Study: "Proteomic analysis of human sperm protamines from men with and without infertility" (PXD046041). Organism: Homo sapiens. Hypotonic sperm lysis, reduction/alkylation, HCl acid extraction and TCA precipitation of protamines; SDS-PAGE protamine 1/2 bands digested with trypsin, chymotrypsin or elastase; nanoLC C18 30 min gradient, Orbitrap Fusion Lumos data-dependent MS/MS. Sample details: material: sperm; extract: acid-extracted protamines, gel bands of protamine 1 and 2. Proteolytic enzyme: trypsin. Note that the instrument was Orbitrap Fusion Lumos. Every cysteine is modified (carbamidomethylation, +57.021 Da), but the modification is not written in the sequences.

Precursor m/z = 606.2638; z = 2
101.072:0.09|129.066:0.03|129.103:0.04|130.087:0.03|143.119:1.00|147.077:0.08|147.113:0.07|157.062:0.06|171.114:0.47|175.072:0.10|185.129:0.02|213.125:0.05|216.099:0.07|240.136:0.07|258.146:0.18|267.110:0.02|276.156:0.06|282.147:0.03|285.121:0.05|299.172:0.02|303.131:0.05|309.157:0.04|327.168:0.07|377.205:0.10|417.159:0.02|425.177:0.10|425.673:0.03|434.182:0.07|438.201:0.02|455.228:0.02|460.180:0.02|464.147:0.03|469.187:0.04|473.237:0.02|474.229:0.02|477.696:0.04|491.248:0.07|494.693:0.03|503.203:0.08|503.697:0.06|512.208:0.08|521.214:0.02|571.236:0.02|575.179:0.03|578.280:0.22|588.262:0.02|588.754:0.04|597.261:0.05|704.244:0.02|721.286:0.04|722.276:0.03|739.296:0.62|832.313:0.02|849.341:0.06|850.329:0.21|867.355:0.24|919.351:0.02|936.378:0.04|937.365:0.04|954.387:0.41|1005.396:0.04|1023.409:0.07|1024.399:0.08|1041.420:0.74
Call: GLSSQCSN[Deamidated]TEK 80% or none of these 20%
Observed mass: 1210.513 Da
Ion assignments: 147.11 y1 +K; 276.16 y2 +E; 377.21 y3 +T; 739.30 y6 +CSN[Deamidated]; 867.36 y7 +Q; 434.18 y7++; 954.39 y8 +S; 477.70 y8++; 1041.42 y9 +S; 521.21 y9++; 171.11 b2 +GL; 258.15 b3 +S; 473.24 b5 +SQ; 936.38 b9; 129.10 y1-H2O; 130.09 y1-NH3; 721.29 y6-H2O; 722.28 y6-NH3; 849.34 y7-H2O; 850.33 y7-NH3; 425.18 y7-H2O++; 937.37 y8-NH3; 469.19 y8-NH3++; 1023.41 y9-H2O; 1024.40 y9-NH3; 512.21 y9-H2O++; 240.14 b3-H2O; 327.17 b4-H2O; 455.23 b5-H2O; 919.35 b9-NH3; 143.12 a2; 597.26 prec-H2O++; 147.08 internal SS-CO; 157.06 internal SS-H2O; 175.07 internal SS; 216.10 internal SQ; 285.12 internal SSQ-H2O; 303.13 internal SSQ; 464.15 internal CSN[Deamidated]T; 101.07 imm(Q)